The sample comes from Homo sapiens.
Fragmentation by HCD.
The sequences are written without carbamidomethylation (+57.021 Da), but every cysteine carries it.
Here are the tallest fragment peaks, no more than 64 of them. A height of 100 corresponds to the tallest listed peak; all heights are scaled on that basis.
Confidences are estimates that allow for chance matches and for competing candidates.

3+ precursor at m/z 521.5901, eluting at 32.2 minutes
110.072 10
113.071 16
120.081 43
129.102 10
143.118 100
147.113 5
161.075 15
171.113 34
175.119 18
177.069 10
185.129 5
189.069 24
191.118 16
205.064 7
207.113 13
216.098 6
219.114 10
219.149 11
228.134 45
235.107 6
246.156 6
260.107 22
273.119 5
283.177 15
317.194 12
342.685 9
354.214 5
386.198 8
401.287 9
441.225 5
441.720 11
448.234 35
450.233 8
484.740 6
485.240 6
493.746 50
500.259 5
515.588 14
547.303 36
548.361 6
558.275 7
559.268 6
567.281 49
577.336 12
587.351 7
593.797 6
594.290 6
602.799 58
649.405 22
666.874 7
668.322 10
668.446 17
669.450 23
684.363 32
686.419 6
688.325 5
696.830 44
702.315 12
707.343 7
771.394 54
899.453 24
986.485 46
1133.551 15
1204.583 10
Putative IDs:
  GLGMAFSQSHVMAAR, probability 0.99
Mods: none
Calculated mass: 1561.7494 Da
Share of listed intensity explained: 80%
From protein: Metallophosphoesterase domain-containing protein 1 (MPPED1, O15442)
Protein positions: 22-36
Species: Homo sapiens
Precursor neutral mass: 1561.748 Da
Stretches of unproven order: G1-L2
Annotation: 110.072 imm H; 120.081 imm F; 143.118 a2; 161.075 int GM-CO; 171.113 b2; 175.119 y1; 189.069 int GM; 191.118 int AF-CO; 207.113 int FS-CO; 216.098 int SQ; 219.114 int AF; 228.134 b3; 235.107 int FS; 246.156 y2; 260.107 int GMA; 317.194 y3; 342.685 y6++; 386.198 y7++; 441.225 y8-H2O++; 441.720 y8-NH3++; 448.234 y4; 450.233 y8++; 484.740 y9-H2O++; 485.240 y9-H2O++ M+1; 493.746 y9++; 515.588 parent-H2O+++; 547.303 y5; 558.275 b11++; 559.268 b6-H2O; 567.281 y10++; 593.797 y11-H2O++; 594.290 y11-NH3++; 602.799 y11++; 668.322 y12++; 684.363 y6; 696.830 y13++; 771.394 y7; 899.453 y8; 986.485 y9; 1133.551 y10; 1204.583 y11